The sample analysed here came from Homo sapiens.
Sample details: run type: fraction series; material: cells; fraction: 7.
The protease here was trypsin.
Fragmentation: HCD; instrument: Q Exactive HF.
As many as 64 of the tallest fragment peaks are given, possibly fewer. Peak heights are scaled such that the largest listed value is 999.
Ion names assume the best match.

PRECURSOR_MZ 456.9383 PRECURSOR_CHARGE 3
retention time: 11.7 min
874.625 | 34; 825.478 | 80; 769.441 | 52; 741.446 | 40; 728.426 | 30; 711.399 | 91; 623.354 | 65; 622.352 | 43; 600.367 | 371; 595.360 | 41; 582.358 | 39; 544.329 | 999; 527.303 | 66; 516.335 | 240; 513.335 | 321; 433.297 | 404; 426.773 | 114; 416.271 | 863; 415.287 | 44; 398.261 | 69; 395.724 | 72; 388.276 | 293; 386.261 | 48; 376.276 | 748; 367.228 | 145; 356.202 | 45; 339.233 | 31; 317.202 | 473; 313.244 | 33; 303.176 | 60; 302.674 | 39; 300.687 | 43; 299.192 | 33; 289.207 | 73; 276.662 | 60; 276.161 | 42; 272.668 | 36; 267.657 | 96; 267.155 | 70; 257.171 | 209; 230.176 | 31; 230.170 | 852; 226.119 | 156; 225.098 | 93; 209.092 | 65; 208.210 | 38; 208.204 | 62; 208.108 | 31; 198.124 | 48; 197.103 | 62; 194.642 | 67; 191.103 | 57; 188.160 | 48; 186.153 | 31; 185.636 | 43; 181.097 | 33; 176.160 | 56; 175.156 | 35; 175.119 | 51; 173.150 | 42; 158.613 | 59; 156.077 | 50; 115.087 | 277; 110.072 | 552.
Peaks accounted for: y1 (376.276); y2 (513.335); y2++ (257.171); y3 (600.367); y3++ (300.687); y4 (728.426); y5 (825.478); b1 (317.202); b2 (416.271); b3 (544.329); b5 (769.441); y3-H2O (582.358); y4-NH3 (711.399); y4-NH3++ (356.202); b2-H2O (398.261); b3-NH3 (527.303); a1 (289.207); a2 (388.276); a3 (516.335); a5 (741.446); int SH-CO (197.103); int QP-CO (198.124); int SH (225.098); int QP (226.119); imm(H) (110.072); intact tag (230.170)
Leading candidate: (tmt)-SVQPQSHK(tmt) (0.99)
Modified residues: a TMT 6/10/11-plex tag on the N-terminus and a TMT 6/10/11-plex tag on K8; Calculated monoisotopic mass: 1367.7927 Da; Precursor mass error: +0.3 ppm; Intensity explained: 73%; Bond coverage: 7 of 7; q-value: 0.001; Source protein: La-related protein 1 (LARP1, Q6PKG0); Residues: 186-193; Protein's organism: Homo sapiens; Observed mass: 1367.793 Da